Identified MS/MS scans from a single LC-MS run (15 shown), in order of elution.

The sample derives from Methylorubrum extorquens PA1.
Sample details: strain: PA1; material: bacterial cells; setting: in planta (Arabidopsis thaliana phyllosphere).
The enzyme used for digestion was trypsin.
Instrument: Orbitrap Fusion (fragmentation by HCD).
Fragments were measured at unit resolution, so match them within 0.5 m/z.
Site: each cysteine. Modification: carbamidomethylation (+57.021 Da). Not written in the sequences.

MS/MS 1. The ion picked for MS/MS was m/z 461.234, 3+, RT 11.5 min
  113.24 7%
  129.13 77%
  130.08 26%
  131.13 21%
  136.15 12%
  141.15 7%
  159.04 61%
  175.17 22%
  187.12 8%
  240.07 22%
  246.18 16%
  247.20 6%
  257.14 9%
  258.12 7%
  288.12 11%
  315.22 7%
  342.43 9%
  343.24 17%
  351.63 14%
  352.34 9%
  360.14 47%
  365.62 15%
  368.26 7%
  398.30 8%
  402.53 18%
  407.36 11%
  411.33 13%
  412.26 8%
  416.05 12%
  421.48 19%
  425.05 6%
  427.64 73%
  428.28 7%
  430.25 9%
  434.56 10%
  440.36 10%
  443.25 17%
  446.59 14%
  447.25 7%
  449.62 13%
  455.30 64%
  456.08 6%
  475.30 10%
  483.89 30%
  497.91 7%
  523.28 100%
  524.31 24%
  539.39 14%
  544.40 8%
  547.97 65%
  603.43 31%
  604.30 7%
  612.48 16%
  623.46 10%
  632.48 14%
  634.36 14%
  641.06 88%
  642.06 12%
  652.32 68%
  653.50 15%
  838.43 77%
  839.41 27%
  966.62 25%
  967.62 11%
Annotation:
m/z 175.17: y1
m/z 246.18: y2
m/z 360.14: y3
m/z 523.28: y4
m/z 652.32: y5
m/z 838.43: y6
m/z 966.62: y7
m/z 483.89: y7^2+
m/z 547.97: y8^2+
m/z 612.48: y9^2+
m/z 641.06: y10^2+
m/z 427.64: y10^3+
m/z 288.12: b3
m/z 544.40: b5
m/z 430.25: b7^2+
m/z 343.24: y3-NH3
m/z 634.36: y5-H2O
m/z 603.43: y9-H2O^2+
m/z 141.15: b2-H2O
m/z 398.30: b4-H2O
m/z 365.62: b6^2+ or y8^3+
m/z 455.30: prec-H2O^3+
m/z 136.15: imm. Y
m/z 524.31: y4 M+1
m/z 653.50: y5 M+1
m/z 839.41: y6 M+1
m/z 967.62: y7 M+1
Ranked matches:
- TGEKKWEYNAR: 0.99

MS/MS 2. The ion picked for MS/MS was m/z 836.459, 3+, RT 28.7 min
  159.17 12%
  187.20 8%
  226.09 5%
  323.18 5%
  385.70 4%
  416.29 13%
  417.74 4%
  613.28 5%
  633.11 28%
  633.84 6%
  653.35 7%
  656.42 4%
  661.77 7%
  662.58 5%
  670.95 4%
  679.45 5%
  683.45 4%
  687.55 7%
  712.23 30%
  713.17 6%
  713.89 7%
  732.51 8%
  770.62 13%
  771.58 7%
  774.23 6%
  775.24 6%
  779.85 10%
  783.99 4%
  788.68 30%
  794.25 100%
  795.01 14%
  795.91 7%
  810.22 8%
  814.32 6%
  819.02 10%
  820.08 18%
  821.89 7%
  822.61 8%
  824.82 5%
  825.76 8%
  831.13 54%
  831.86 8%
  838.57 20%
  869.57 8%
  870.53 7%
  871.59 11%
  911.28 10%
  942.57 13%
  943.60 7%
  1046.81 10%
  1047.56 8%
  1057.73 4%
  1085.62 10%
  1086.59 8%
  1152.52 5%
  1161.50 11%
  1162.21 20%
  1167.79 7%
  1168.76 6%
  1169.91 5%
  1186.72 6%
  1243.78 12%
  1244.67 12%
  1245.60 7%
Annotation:
m/z 416.29: y3
m/z 770.62: y6
m/z 871.59: y7
m/z 942.57: y8
m/z 1167.79: y10
m/z 633.11: y11^2+
m/z 712.23: y13^2+
m/z 911.28: y17^2+
m/z 1161.50: y22^2+
m/z 187.20: b2
m/z 687.55: b7
m/z 1085.62: b11
m/z 1186.72: b12
m/z 1243.78: b13
m/z 670.95: b14^2+
m/z 819.02: b17^2+
m/z 869.57: b18^2+
m/z 1046.81: b21^2+
m/z 656.42: y5-NH3
m/z 810.22: b17-H2O^2+
m/z 159.17: a2
m/z 771.58: y6 M+1
m/z 943.60: y8 M+1
m/z 1086.59: b11 M+1
Ranked matches:
- SVSLSGRPTAETGPPKATPQEIRK: 0.90

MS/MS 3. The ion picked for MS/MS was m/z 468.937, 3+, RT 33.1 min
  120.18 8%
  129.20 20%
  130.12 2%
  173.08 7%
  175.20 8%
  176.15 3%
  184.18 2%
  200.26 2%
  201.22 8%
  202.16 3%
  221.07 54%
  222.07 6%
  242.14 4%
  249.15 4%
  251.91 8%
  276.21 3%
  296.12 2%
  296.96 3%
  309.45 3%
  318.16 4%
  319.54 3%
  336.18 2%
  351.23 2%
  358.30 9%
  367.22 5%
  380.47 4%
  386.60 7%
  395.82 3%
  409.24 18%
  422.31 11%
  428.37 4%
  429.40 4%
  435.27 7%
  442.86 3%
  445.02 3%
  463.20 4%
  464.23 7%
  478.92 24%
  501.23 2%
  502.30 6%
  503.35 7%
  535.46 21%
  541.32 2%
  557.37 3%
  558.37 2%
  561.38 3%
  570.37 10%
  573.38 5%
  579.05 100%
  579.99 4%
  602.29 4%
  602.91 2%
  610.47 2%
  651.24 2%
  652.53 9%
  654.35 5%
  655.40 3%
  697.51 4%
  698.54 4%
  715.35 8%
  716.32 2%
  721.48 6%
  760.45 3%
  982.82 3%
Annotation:
m/z 175.20: y1
m/z 503.35: y4
m/z 715.35: y6
m/z 358.30: y6^2+
m/z 422.31: y7^2+
m/z 478.92: y8^2+
m/z 535.46: y9^2+
m/z 579.05: y10^2+
m/z 652.53: y11^2+
m/z 249.15: b2
m/z 336.18: b3
m/z 318.16: b3-H2O
m/z 221.07: a2
m/z 120.18: imm. F
m/z 716.32: y6 M+1
Ranked matches:
- TFSILKPDATRR: 0.99

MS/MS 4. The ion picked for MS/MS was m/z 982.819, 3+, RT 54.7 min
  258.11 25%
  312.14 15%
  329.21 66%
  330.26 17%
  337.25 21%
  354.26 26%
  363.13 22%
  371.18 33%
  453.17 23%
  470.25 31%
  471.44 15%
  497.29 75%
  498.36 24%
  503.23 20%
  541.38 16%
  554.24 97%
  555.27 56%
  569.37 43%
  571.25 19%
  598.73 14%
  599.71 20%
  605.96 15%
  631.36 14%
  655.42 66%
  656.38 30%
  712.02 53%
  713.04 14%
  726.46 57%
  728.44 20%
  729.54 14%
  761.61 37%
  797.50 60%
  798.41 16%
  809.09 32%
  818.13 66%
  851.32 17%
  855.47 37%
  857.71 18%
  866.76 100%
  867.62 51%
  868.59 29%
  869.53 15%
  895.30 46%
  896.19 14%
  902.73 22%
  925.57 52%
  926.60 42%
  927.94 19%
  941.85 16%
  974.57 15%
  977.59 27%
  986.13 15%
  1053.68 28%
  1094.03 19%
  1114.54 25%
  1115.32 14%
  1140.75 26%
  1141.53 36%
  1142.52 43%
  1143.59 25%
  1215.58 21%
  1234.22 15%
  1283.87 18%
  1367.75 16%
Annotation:
m/z 329.21: y3
m/z 497.29: y5
m/z 554.24: y6
m/z 655.42: y7
m/z 726.46: y8
m/z 797.50: y9
m/z 925.57: y11
m/z 1053.68: y13
m/z 1140.75: y14
m/z 866.76: y21^2+
m/z 895.30: y22^2+
m/z 258.11: b2
m/z 371.18: b3
m/z 470.25: b4
m/z 569.37: b5
m/z 1215.58: b11
m/z 857.71: y21-H2O^2+
m/z 354.26: b3-NH3
m/z 1141.53: b10-NH3
m/z 541.38: a5
m/z 809.09: b16-H2O^2+ or y20-H2O^2+
m/z 818.13: y20^2+ or b16^2+
m/z 498.36: y5 M+1
m/z 656.38: y7 M+1
m/z 798.41: y9 M+1
Ranked matches:
- QELVVCTEQAGPPPAGTASGAGAAATGPAPGR: 0.99

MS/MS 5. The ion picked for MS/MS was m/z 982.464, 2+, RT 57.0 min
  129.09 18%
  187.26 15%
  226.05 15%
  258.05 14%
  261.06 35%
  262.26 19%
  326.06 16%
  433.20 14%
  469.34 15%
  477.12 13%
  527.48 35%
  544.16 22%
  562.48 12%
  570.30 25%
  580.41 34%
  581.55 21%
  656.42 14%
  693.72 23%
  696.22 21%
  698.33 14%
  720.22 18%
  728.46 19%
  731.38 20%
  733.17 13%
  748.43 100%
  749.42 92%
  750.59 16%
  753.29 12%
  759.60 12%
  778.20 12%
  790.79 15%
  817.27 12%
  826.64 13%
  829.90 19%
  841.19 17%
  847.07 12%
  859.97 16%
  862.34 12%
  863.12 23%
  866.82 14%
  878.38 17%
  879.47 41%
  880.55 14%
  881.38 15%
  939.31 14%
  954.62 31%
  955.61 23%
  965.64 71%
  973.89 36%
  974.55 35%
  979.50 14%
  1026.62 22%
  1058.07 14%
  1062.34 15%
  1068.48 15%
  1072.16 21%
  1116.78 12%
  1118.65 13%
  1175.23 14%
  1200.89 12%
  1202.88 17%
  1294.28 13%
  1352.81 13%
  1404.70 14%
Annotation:
m/z 261.06: y2
m/z 433.20: y4
m/z 580.41: y5
m/z 748.43: y7
m/z 879.47: y8
m/z 258.05: b2
m/z 129.09: y1-H2O
m/z 731.38: y7-NH3
m/z 862.34: y8-NH3
m/z 656.42: b6-NH3
m/z 1068.48: b10-NH3
m/z 973.89: prec-H2O^2+
m/z 880.55: y8 M+1
Ranked matches:
- QEISNTANQVMPAFGDNK: 0.90

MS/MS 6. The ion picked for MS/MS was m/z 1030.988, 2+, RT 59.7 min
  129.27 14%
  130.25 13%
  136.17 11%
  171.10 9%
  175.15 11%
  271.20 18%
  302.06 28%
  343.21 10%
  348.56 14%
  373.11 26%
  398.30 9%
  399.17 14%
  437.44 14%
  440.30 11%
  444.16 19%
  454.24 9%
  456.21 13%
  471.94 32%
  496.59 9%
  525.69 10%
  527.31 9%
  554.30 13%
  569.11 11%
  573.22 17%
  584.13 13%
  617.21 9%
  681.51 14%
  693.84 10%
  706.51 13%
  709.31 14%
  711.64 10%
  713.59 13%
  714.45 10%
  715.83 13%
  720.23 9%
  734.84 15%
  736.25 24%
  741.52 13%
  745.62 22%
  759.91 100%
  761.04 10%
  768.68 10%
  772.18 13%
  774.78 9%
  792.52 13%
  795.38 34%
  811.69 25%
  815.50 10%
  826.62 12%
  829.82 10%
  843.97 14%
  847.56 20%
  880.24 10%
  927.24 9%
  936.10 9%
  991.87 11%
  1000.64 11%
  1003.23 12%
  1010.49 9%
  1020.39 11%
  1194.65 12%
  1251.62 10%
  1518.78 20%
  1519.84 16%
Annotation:
m/z 175.15: y1
m/z 437.44: y3
m/z 1194.65: y10
m/z 1251.62: y11
m/z 1518.78: y14
m/z 759.91: y14^2+
m/z 795.38: y15^2+
m/z 302.06: b3
m/z 373.11: b4
m/z 471.94: b5
m/z 454.24: b5-H2O
m/z 792.52: b9-H2O
m/z 444.16: a5
m/z 136.17: imm. Y
m/z 1519.84: y14 M+1
Ranked matches:
- SDVAVAPGIGFGEHGDDYVR: 0.90

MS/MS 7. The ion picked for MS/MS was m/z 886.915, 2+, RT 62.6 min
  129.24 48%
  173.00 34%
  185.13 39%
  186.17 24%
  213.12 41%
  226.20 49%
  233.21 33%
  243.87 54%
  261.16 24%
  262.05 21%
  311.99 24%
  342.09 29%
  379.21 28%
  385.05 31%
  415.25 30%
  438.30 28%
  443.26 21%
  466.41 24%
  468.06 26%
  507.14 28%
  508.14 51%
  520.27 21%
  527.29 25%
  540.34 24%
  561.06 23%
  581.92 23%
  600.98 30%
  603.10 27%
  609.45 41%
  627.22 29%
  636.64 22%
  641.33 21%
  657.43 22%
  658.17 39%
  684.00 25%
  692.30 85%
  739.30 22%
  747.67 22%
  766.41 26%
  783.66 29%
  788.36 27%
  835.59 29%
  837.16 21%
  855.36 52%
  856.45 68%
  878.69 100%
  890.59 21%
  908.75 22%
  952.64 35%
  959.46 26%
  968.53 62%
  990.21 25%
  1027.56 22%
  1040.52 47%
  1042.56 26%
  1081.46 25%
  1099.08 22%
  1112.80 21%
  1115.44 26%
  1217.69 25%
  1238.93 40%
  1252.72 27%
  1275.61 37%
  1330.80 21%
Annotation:
m/z 507.14: y5
m/z 692.30: y7
m/z 855.36: y8
m/z 968.53: y9
m/z 520.27: y10^2+
m/z 261.16: b2
m/z 1081.46: b10
m/z 129.24: y1-H2O
m/z 443.26: b4-H2O
m/z 233.21: a2
Ranked matches:
- EMLSTTAALYGQGMGDK: 0.90

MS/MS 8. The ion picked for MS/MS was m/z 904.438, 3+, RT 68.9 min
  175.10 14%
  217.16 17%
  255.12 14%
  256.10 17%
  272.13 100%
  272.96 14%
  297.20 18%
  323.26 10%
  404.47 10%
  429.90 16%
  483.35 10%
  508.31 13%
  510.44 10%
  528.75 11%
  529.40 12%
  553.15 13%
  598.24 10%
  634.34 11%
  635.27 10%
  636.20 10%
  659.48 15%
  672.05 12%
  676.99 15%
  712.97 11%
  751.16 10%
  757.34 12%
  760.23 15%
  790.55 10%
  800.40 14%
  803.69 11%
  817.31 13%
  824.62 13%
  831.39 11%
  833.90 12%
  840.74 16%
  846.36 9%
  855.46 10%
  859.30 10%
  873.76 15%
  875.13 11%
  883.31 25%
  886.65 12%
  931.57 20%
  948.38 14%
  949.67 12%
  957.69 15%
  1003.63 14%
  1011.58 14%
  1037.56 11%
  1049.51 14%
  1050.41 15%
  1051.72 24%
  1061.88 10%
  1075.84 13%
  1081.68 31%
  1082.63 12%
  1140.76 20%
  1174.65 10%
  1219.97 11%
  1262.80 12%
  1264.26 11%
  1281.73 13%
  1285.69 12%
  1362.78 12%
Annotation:
m/z 272.13: y2
m/z 676.99: y13^2+
m/z 883.31: y17^2+
m/z 931.57: y18^2+
m/z 1011.58: y19^2+
m/z 1140.76: y21^2+
m/z 1219.97: y23^2+
m/z 1037.56: b20^2+
m/z 255.12: y2-NH3
m/z 256.10: b3-H2O
m/z 175.10: y1 or b2
Ranked matches:
- SSVGTEECPIEGIPFVGKGEGPPDPR: 0.90

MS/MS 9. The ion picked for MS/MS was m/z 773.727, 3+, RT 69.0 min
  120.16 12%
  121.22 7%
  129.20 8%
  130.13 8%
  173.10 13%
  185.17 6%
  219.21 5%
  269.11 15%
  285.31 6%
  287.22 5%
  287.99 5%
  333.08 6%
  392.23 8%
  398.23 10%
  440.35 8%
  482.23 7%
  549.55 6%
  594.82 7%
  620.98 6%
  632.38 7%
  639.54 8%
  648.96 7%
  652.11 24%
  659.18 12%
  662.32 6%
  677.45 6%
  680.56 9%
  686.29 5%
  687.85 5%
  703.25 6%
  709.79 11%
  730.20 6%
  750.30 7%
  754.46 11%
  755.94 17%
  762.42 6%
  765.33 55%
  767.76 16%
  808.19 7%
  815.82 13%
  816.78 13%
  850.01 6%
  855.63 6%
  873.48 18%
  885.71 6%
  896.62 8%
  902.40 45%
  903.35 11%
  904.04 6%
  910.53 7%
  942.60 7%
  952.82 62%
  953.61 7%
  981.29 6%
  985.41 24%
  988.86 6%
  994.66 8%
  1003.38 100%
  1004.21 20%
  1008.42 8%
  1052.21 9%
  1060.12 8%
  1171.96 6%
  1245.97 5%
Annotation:
m/z 652.11: y12^2+
m/z 709.79: y13^2+
m/z 815.82: y15^2+
m/z 952.82: y18^2+
m/z 1003.38: y19^2+
m/z 902.40: b10
m/z 703.25: b15^2+
m/z 398.23: b5-H2O
m/z 620.98: b14-H2O^2+
m/z 873.48: y16^2+ or b19^2+
m/z 767.76: prec-H2O^3+
m/z 120.16: imm. F
m/z 903.35: b10 M+1
Ranked matches:
- GGSITTGDNVDIAGFGVLAENRR: 0.90

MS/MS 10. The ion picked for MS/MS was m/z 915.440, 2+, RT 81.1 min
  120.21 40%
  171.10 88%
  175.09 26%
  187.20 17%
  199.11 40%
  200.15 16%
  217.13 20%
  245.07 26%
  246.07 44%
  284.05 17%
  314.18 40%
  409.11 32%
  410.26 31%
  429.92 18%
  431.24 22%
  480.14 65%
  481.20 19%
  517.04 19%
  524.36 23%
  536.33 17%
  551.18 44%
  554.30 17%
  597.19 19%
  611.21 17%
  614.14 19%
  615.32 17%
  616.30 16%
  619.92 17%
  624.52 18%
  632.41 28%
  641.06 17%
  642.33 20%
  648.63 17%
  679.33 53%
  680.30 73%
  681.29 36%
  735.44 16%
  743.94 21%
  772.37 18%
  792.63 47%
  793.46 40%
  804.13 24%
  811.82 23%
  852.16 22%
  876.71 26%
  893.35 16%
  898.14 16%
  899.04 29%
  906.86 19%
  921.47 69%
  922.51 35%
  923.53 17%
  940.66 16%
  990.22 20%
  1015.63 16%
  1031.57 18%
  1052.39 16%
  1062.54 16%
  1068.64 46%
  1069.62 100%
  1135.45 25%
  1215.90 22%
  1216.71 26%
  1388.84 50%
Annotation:
m/z 175.09: y1
m/z 246.07: y2
m/z 409.11: y3
m/z 480.14: y4
m/z 551.18: y5
m/z 679.33: y6
m/z 792.63: y7
m/z 921.47: y8
m/z 1068.64: y9
m/z 199.11: b2
m/z 314.18: b3
m/z 597.19: b6-H2O
m/z 171.10: a2
m/z 120.21: imm. F
m/z 481.20: y4 M+1
m/z 922.51: y8 M+1
Ranked matches:
- VVDEGDFFEIQAAYAR: 0.99

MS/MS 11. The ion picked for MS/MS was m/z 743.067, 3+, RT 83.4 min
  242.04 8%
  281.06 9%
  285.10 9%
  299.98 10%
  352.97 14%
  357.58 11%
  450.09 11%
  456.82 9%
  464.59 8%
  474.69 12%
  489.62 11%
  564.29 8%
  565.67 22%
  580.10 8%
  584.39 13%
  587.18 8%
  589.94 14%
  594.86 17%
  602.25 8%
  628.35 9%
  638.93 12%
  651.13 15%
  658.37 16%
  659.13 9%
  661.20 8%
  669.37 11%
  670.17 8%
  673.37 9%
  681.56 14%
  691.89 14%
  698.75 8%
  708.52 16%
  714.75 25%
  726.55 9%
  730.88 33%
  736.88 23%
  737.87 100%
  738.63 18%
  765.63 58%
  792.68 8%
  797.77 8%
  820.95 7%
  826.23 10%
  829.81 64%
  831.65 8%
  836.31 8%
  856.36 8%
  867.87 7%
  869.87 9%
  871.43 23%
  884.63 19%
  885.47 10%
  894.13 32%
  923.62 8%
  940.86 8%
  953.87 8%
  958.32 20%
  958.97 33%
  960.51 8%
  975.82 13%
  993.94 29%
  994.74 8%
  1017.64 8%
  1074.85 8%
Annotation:
m/z 565.67: y10^2+
m/z 658.37: y12^2+
m/z 765.63: y14^2+
m/z 829.81: y15^2+
m/z 958.32: y17^2+
m/z 993.94: y18^2+
m/z 242.04: b3
m/z 736.88: b14^2+
m/z 856.36: b17-H2O^2+
Ranked matches:
- AGLAEQQTIADAFRAEGLLPR: 0.90

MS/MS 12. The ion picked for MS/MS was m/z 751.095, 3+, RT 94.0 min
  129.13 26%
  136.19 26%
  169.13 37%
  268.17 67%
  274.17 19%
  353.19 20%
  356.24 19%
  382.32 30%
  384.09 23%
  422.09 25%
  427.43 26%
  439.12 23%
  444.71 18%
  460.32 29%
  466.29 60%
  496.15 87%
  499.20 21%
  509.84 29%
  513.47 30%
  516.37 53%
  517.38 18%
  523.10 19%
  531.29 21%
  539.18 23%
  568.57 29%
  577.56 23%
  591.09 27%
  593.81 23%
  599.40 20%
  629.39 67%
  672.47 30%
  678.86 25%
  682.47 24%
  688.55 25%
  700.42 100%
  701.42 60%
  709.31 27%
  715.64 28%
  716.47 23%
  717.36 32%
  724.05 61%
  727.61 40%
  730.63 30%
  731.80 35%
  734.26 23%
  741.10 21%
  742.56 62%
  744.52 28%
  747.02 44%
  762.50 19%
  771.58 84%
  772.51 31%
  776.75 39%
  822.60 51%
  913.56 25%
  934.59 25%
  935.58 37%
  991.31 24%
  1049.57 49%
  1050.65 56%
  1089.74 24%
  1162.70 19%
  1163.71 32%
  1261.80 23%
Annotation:
m/z 274.17: y2
m/z 516.37: y4
m/z 629.39: y5
m/z 700.42: y6
m/z 771.58: y7
m/z 934.59: y8
m/z 1049.57: y9
m/z 1162.70: y10
m/z 1261.80: y11
m/z 715.64: y13^2+
m/z 709.31: b7
m/z 822.60: b8
m/z 460.32: b9^2+
m/z 496.15: b10^2+
m/z 1089.74: b11
m/z 741.10: b14^2+
m/z 776.75: b15^2+
m/z 682.47: y6-H2O
m/z 136.19: imm. Y
m/z 517.38: y4 M+1
m/z 701.42: y6 M+1
m/z 772.51: y7 M+1
Ranked matches:
- IDKPSAPIPAVLDYAAIEIVR: 0.99

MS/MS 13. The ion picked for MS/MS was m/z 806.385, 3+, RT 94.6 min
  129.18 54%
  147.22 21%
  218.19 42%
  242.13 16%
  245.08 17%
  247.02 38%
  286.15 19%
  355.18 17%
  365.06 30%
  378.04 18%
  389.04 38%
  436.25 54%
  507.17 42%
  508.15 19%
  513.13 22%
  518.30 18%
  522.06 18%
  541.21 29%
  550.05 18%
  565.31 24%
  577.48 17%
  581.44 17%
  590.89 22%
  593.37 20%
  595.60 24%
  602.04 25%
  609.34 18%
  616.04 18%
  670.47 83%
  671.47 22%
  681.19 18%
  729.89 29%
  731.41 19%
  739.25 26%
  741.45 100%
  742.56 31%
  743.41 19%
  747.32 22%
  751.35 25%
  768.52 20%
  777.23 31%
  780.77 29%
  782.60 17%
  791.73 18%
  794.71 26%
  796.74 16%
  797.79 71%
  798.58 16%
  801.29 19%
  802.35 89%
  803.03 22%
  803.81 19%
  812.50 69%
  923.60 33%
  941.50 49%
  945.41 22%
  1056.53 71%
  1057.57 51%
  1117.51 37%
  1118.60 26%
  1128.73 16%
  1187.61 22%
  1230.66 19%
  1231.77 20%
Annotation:
m/z 147.22: y1
m/z 218.19: y2
m/z 436.25: y4
m/z 507.17: y5
m/z 670.47: y6
m/z 741.45: y7
m/z 812.50: y8
m/z 941.50: y9
m/z 1056.53: y10
m/z 1187.61: y11
m/z 802.35: y15^2+
m/z 242.13: b2
m/z 355.18: b3
m/z 945.41: b9
m/z 1117.51: b11
m/z 1230.66: b12
m/z 616.04: b12^2+
m/z 129.18: y1-H2O
m/z 729.89: b14-H2O^2+
m/z 508.15: y5 M+1
m/z 671.47: y6 M+1
m/z 742.56: y7 M+1
m/z 1057.57: y10 M+1
m/z 1118.60: b11 M+1
Ranked matches:
- LKLDDASAMDGLMDEAAYAAFAK: 0.99

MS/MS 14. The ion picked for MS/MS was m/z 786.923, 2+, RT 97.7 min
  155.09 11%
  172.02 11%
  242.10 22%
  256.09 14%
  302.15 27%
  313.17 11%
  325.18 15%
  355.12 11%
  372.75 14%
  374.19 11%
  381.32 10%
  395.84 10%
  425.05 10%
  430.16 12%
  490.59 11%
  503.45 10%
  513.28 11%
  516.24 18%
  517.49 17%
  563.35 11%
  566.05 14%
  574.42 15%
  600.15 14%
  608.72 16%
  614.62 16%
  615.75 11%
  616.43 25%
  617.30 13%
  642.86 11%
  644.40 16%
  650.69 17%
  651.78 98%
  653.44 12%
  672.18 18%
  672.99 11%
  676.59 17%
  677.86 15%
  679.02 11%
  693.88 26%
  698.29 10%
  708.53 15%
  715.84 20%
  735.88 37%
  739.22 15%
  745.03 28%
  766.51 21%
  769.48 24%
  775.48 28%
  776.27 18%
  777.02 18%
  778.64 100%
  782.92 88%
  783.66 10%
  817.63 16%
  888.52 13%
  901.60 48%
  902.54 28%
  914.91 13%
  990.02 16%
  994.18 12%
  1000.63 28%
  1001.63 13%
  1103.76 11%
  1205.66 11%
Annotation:
m/z 503.45: y5
m/z 616.43: y6
m/z 901.60: y9
m/z 1000.63: y10
m/z 574.42: y11^2+
m/z 651.78: y13^2+
m/z 644.40: a7
m/z 769.48: b8-H2O or y8-NH3
m/z 617.30: y6 M+1
m/z 902.54: y9 M+1
m/z 1001.63: y10 M+1
Ranked matches:
- TGLPGFVDGLLAEAGR: 0.90

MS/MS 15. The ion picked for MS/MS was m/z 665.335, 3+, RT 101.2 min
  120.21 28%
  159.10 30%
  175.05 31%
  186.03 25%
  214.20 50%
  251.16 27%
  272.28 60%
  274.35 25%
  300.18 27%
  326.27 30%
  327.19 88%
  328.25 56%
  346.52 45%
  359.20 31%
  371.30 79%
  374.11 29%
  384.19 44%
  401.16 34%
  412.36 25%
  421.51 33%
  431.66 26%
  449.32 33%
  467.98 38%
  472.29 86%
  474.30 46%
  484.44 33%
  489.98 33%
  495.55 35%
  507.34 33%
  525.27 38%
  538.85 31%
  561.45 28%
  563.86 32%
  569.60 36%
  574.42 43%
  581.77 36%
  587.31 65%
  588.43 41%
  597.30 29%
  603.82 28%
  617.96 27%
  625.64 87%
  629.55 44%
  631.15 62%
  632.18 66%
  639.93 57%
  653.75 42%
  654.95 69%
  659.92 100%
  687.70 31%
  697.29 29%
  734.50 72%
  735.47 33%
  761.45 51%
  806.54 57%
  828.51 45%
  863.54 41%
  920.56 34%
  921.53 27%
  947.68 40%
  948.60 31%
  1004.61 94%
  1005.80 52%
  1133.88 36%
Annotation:
m/z 175.05: y1
m/z 272.28: y2
m/z 371.30: y3
m/z 186.03: y3^2+
m/z 472.29: y4
m/z 587.31: y5
m/z 734.50: y6
m/z 920.56: y8
m/z 431.66: b8^2+
m/z 631.15: b12^2+
m/z 120.21: imm. F
m/z 735.47: y6 M+1
Ranked matches:
- TFDVNDVAVLDAFDTVPR: 0.90